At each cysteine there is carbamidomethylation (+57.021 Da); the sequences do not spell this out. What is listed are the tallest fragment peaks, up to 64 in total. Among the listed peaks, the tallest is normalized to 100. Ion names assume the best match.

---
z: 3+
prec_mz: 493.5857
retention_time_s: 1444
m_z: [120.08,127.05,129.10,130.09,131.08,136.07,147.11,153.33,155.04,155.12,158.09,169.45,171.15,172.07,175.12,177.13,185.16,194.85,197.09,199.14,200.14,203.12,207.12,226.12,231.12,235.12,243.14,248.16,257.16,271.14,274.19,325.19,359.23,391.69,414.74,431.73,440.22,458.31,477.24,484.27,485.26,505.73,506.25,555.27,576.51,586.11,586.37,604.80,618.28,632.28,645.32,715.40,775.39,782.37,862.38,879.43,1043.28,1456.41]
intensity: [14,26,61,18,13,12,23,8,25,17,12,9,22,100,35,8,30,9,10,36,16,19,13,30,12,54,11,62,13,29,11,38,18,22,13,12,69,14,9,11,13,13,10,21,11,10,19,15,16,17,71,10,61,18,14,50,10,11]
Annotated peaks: 147.11 = y1; 248.16 = y2; 645.32 = y6; 782.37 = y7; 391.69 = y7^2+; 879.43 = y8; 440.22 = y8^2+; 505.73 = y9^2+; 555.27 = y10^2+; 604.80 = y11^2+; 172.07 = b2; 271.14 = b3; 129.10 = y1-18; 130.09 = y1-17; 155.04 = b2-17; 243.14 = a3; 171.15 = int VV-28; 199.14 = int VV; 207.12 = int PH-28; 235.12 = int PH; 632.28 = int PHPNAD
Best hit: GNVVVMPHPNADTK [99%]
Mods: none; Molecular formula: C63H103N19O20S; Mass error: +0.4 ppm; Matched intensity: 55%; Cleavages seen: 9 of 13; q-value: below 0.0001; Protein: Winged helix-turn-helix domain-containing protein (CELE_H14E04.2, H2L0A6); Protein positions: 462-475

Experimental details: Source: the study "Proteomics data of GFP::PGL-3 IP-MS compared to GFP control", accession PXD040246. Biological source: Caenorhabditis elegans. The sample: material: embryos; treatment: heat stress (26 °C); extract: GFP-Trap immunoprecipitation. The enzyme used for digestion was trypsin. These are HCD spectra acquired on Orbitrap Exploris 480.